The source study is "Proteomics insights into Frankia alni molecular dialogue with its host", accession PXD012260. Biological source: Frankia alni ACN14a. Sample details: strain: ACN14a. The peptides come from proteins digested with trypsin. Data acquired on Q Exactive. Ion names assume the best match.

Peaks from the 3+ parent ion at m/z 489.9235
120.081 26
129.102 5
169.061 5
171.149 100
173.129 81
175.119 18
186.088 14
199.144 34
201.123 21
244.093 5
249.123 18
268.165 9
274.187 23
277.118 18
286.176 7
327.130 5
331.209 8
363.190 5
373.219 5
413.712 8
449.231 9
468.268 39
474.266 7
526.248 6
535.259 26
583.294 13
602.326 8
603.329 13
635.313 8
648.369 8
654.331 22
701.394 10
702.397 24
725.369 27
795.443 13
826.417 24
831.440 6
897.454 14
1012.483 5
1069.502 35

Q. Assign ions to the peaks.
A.
y1	175.119
y2	274.187
y3	331.209
y4	468.268
y5	583.294
y6	654.331
y7	725.369
y7++	363.190
y8	826.417
y8++	413.712
y9	897.454
y9++	449.231
y10	1012.483
y11	1069.502
y11++	535.259
y13++	635.313
b2	199.144
b3	286.176
y11-H2O++	526.248
b3-H2O	268.165
a2	171.149
internal SI-CO	173.129
internal SI	201.123
internal GDA	244.093

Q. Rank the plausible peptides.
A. VVSIGDATAADHGVR - confident
Probable second peptide in the scan: FEVQTPTR, 2+, precursor 489.26. Ions: b2 277.118, y3 373.219, y4 474.266, y5 602.326, y6 701.394